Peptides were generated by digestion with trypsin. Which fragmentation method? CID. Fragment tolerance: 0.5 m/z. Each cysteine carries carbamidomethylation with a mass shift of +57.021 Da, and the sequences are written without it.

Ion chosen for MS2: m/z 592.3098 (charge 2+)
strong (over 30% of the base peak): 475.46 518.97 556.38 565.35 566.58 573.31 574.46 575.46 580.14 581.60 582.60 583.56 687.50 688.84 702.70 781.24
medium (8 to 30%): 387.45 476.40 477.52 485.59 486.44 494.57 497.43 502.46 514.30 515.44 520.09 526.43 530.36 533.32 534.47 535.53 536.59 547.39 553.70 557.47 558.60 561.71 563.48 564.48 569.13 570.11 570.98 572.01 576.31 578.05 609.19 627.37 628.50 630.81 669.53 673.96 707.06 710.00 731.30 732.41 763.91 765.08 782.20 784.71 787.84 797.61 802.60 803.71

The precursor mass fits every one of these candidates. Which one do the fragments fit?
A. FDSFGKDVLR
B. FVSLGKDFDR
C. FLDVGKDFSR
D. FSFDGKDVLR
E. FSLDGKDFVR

Option D, FSFDGKDVLR.

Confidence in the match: firm
Identified fragments:
387.45	y3 +VLR
502.46	y4 +D
687.50	y6 +GK
802.60	y7 +D
475.46	y8^2 +F
518.97	y9^2 +S
583.56	parent-H2O^2
803.71	y7 isotope